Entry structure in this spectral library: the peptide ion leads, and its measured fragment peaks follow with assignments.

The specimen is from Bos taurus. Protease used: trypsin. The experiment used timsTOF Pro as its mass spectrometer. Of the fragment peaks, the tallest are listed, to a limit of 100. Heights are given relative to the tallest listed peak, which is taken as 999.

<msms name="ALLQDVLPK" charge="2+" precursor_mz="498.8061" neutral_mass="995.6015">
<mz>214.155 227.067 242.153 244.094 244.164 261.774 265.195 265.845 275.731 281.801 283.165 295.131 297.155 301.796 305.847 310.695 310.933 322.184 325.153 326.131 327.238 328.193 343.037 343.159 343.793 347.086 357.178 357.190 357.250 358.173 358.248 367.729 367.946 371.153 371.167 376.669 376.788 380.718 396.187 398.737 399.168 401.232 403.778 411.951 413.013 413.236 413.396 414.952 420.238 421.752 423.147 425.210 428.248 431.770 439.212 439.301 439.805 440.223 441.265 441.684 449.155 456.242 456.322 458.861 470.263 482.722 483.294 501.726 510.161 525.308 527.281 539.322 541.334 569.312 569.327 571.342 583.340 587.364 591.310 612.371 638.387 641.362 665.313 670.378 681.391 682.374 691.444 699.399 702.014 703.896 766.353 771.474 776.472 777.453 781.346 782.461 812.484 814.530 925.556 926.584</mz>
<intensity>82 243 131 106 353 46 80 99 124 63 55 107 90 88 63 99 63 110 86 56 84 76 55 231 80 59 90 45 73 107 39 60 117 133 97 129 52 72 56 167 58 43 75 46 80 87 40 88 101 93 133 111 302 159 79 80 90 83 68 26 120 554 47 87 133 72 37 30 64 79 165 47 169 75 51 448 81 52 88 63 47 42 72 62 95 447 22 975 60 21 71 82 46 73 104 106 999 45 46 58</intensity>
<annotation>"" "" "" "" "y2+" "" "" "" "" "" "" "" "" "" "" "" "" "" "" "" "" "" "" "internal QDV" "" "" "" "" "y3+" "" "" "" "" "" "" "" "" "" "" "" "" "" "" "" "" "" "" "" "" "" "" "" "" "" "" "" "" "" "" "" "" "internal LQDV" "" "" "" "" "" "" "" "" "" "" "" "" "" "y5+" "" "" "" "" "" "" "" "" "y6-H2O+" "y6-NH3+" "" "y6+" "" "" "" "" "" "" "" "" "y7+" "" "" ""</annotation>
</msms>
How sure: 99%